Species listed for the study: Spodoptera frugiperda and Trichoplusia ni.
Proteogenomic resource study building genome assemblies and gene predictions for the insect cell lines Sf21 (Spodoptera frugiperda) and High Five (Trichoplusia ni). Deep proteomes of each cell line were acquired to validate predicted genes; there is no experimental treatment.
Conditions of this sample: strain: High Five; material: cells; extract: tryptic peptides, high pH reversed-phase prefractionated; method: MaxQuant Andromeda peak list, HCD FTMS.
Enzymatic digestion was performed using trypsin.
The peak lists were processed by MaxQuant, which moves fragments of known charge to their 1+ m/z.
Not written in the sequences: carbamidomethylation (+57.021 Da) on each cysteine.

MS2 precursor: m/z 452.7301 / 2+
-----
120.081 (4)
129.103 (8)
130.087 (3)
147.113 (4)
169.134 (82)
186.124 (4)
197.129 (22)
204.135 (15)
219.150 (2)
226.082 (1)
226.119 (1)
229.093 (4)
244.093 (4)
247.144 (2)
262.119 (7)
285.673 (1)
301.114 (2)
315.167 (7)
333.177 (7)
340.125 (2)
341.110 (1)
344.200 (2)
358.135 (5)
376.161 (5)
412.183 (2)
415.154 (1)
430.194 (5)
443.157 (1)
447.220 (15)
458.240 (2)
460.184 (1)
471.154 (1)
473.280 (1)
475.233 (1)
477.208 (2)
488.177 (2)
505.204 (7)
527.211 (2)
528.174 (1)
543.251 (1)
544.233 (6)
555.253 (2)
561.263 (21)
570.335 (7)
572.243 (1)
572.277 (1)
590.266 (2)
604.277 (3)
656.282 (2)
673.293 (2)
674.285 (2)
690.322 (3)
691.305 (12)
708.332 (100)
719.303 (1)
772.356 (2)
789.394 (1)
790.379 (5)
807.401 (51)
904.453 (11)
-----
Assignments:
147.11	y1
204.14	y2
333.18	y3
447.22	y4
561.26	y5
708.33	y6
807.40	y7
197.13	b2
344.20	b3
458.24	b4
572.28	b5
129.10	y1-18
130.09	y1-17
186.12	y2-18
315.17	y3-18
430.19	y4-17
543.25	y5-18
544.23	y5-17
690.32	y6-18
691.31	y6-17
789.39	y7-18
790.38	y7-17
555.25	b5-17
169.13	a2
904.45	precursor
219.15	internal-VF-28
226.08	internal-NE-18
229.09	internal-NN
244.09	internal-NE
247.14	internal-VF
262.12	internal-FN
301.11	internal-NEG
340.13	internal-NNE-18
358.14	internal-NNE
376.16	internal-FNN
475.23	internal-VFNN
505.20	internal-FNNE
120.08	immonium F
Proposed peptide: PVFNNEGK
Confidence in the match: confident, 99%
Alternatives: -
Mods: none
Calculated mass: 903.4450 Da
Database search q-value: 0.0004
Order not shown by the fragments: none